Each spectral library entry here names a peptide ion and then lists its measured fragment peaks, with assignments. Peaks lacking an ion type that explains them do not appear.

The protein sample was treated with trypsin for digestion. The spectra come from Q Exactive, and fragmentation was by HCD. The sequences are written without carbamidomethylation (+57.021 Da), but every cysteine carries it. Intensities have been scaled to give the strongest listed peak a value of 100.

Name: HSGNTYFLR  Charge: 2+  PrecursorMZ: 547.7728
```
• 110.072 | 100 immonium H
• 957.480 | 50 y8
• 175.119 | 38 y1
• 288.203 | 34 y2
• 538.768 | 28 prec-H2O++
• 870.448 | 28 y7
• 225.099 | 23 b2
• 136.076 | 10 immonium Y
• 418.249 | 10 y3-NH3
• 271.177 | 9 y2-NH3
• 120.081 | 8 immonium F
• 158.093 | 6 y1-NH3
• 197.103 | 6 a2
• 939.462 | 4 y8-H2O
• 813.425 | 3 y6
• 112.087 | 3 immonium R-NH3
• 598.335 | 3 y4
```
Chance of being right: 0.99

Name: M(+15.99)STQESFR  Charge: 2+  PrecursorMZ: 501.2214
```
• 175.119 | 100 y1
• 767.368 | 79 y6
• 538.263 | 76 y4
• 666.322 | 74 y5
• 101.071 | 61 immonium Q
• 409.221 | 58 y3
• 854.404 | 46 y7
• 235.075 | 41 b2
• 492.713 | 37 prec-NH3++
• 102.056 | 35 immonium E
• 171.077 | 33 b2-CH4SO
• 207.080 | 31 a2
• 649.296 | 30 y5-NH3
```
Chance of being right: 0.99